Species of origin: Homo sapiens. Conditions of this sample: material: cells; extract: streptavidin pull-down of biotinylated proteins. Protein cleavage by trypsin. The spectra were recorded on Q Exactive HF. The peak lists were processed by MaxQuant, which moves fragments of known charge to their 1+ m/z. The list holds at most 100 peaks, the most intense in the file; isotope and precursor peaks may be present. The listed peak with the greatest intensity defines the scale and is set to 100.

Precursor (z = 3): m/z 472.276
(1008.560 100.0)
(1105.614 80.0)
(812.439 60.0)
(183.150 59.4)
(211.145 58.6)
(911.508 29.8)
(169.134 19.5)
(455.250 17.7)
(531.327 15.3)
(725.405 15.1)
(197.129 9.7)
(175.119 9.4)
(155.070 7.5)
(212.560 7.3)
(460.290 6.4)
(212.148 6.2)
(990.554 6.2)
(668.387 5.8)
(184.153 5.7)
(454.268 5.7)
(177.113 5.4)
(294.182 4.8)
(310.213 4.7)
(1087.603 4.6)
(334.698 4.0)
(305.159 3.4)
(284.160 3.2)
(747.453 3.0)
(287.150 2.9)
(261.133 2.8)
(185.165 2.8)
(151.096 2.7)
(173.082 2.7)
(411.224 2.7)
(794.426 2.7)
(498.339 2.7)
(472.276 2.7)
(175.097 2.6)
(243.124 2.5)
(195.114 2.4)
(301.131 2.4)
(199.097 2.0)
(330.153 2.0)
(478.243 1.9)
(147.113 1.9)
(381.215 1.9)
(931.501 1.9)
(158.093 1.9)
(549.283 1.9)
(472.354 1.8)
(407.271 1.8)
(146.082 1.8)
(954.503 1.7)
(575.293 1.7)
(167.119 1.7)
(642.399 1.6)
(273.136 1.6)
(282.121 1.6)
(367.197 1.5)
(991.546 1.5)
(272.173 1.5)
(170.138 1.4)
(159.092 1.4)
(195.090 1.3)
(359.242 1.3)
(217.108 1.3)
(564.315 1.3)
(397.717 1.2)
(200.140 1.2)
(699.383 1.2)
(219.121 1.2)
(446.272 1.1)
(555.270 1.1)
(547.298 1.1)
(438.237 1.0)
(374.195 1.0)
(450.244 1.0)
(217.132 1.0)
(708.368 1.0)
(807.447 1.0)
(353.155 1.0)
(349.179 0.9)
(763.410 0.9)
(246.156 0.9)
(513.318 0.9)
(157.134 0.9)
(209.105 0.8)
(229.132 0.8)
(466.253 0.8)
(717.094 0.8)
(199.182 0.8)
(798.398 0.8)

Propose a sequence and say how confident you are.
1. PLVPPVSGHATIAR	near certain, 99%

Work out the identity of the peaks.
158.09 is y1-NH3, 167.12 is internal PP-CO, 169.13 is internal VP-CO, 170.14 is internal VP-CO iso1, 175.12 is y1, 183.15 is a2, 184.15 is a2 iso1, 195.09 is internal GH, 195.11 is internal PP, 197.13 is internal VP, 209.11 is internal HA, 211.15 is b2, 212.15 is b2 iso1, 229.13 is y2-NH3, 246.16 is y2, 282.12 is internal SGH, 284.16 is internal PVS, 294.18 is internal VPP, 310.21 is b3, 334.70 is y6^2, 353.16 is internal SGHA, 359.24 is y3, 381.22 is internal PPVS, 397.72 is y8-H2O^2, 407.27 is b4, 438.24 is internal PPVSG, 460.29 is y4, 472.28 is precursor^3, 478.24 is internal PVSGH, 513.32 is y5-H2O, 531.33 is y5, 549.28 is internal PVSGHA, 575.29 is internal PPVSGH, 668.39 is y6, 725.41 is y7, 794.43 is y8-H2O, 812.44 is y8, 911.51 is y9, 990.55 is y10-H2O, 1008.56 is y10, 1087.60 is y11-H2O, 1105.61 is y11

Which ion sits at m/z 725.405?
m/z: 725.405 | Ion: y7 | Description: the last 7 residues (GHATIAR), charge 1+

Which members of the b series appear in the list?
b2, b3 and b4.